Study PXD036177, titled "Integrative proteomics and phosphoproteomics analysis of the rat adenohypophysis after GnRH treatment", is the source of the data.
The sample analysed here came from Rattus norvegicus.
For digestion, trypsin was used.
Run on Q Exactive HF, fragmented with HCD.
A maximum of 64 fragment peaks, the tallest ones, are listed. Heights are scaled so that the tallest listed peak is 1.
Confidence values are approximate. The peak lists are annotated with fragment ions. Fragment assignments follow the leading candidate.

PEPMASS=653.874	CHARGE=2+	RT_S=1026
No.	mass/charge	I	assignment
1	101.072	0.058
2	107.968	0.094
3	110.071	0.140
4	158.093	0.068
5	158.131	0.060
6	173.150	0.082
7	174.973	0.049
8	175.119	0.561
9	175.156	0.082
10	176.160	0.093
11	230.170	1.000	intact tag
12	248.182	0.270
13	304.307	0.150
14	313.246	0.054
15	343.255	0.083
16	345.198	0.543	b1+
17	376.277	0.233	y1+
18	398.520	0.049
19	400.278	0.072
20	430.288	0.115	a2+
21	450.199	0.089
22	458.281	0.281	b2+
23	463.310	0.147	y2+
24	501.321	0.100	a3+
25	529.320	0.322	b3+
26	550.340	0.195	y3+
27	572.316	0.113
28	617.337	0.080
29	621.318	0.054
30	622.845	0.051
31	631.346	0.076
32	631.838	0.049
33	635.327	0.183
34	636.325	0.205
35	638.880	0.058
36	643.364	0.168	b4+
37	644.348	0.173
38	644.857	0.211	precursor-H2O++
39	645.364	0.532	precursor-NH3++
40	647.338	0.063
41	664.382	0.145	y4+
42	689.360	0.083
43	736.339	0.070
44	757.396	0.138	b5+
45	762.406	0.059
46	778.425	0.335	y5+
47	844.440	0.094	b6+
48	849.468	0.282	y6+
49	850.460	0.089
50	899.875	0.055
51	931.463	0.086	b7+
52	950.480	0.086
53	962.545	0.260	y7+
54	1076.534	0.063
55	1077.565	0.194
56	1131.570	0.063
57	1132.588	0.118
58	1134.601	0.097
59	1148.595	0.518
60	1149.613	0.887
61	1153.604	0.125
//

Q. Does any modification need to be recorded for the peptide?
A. Yes, record a TMT 6/10/11-plex tag on the N-terminus and a TMT 6/10/11-plex tag on K8.

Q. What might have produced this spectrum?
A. (+229.16)-DLANNSSK(+229.16)
Assignment confidence: 0.99
Alternatives: nothing close